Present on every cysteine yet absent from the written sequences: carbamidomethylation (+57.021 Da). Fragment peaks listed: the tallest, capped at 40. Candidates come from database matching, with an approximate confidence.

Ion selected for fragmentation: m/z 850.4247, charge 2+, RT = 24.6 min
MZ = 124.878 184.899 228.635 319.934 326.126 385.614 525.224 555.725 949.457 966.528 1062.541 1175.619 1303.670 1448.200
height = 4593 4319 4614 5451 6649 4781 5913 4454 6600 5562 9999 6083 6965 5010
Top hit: MGHAGAIISGGKGTADEK (0.90)
Modified residues: none
Formula: C70H118N22O25S
Theoretical neutral mass: 1698.8359 Da
Share of listed intensity explained: 52%
Taxon: Bacillus atrophaeus
Observed mass: 1698.835 Da
Order not shown by the fragments: M1-H3, G5-A6, S9-K18
Peak assignments:
  326.126 b3
  525.224 b6
  949.457 y10
  1062.541 y11
  1175.619 y12
  1303.670 y14

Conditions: The sample was obtained from Bacillus atrophaeus ATCC 9372. The sample: strain: ATCC 9372; material: spores; extract: SDS-PAGE single band, trypsin digest. The proteins underwent trypsin digestion. MS instrument: Q Exactive HF.